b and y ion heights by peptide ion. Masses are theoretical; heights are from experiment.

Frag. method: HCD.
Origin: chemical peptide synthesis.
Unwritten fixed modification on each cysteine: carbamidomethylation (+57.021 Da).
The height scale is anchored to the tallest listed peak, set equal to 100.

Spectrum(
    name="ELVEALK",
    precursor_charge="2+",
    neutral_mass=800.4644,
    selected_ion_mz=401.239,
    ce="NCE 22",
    peaks=[(147.113,20,"y1"),(243.134,8,"b2"),(260.197,19,"y2"),(280.176,47,"y5²⁺"),(331.234,55,"y3"),(336.718,3,"y6²⁺"),(342.202,1,"b3"),(460.277,100,"y4"),(559.345,76,"y5"),(672.429,3,"y6")]
)

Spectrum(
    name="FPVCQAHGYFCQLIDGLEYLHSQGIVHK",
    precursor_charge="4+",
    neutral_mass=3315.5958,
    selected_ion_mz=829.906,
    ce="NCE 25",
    peaks=[(147.113,10,"y1"),(245.128,19,"b2"),(284.172,13,"y2"),(344.197,12,"b3"),(383.240,7,"y3"),(420.695,7,"b7²⁺"),(449.205,16,"b8²⁺"),(453.251,21,"y8²⁺"),(530.737,25,"b9²⁺"),(591.325,8,"y10²⁺"),(604.271,23,"b10²⁺"),(681.404,6,"y6"),(684.287,19,"b11²⁺"),(703.323,13,"b6"),(712.388,5,"y12²⁺"),(740.899,33,"y13²⁺"),(748.316,56,"b12²⁺"),(768.436,23,"y7"),(798.412,100,"y14²⁺"),(804.858,60,"b13²⁺"),(807.407,15,"y20³⁺"),(826.414,91,"y21³⁺"),(840.382,9,"b7"),(850.396,9,"b21³⁺"),(854.954,91,"y15²⁺"),(861.400,21,"b14²⁺"),(905.495,25,"y8"),(918.913,16,"b15²⁺"),(938.466,8,"y24³⁺"),(947.424,8,"b16²⁺"),(975.526,20,"y17²⁺"),(991.809,15,"y25³⁺"),(1024.832,17,"y26³⁺"),(1057.504,22,"b27³⁺"),(1068.488,17,"b18²⁺"),(1129.075,8,"y19²⁺"),(1207.535,9,"b10")]
)

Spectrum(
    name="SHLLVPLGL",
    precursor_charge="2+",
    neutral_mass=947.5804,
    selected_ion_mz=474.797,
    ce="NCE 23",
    peaks=[(132.102,20,"y1"),(189.123,73,"y2"),(225.098,3,"b2"),(275.671,1,"b5²⁺"),(302.207,4,"y3"),(324.197,28,"b6²⁺"),(338.182,8,"b3"),(380.739,5,"b7²⁺"),(399.260,49,"y4"),(409.250,12,"b8²⁺"),(451.266,22,"b4"),(498.329,3,"y5"),(550.335,100,"b5"),(647.388,11,"b6"),(760.472,50,"b7"),(817.493,29,"b8")]
)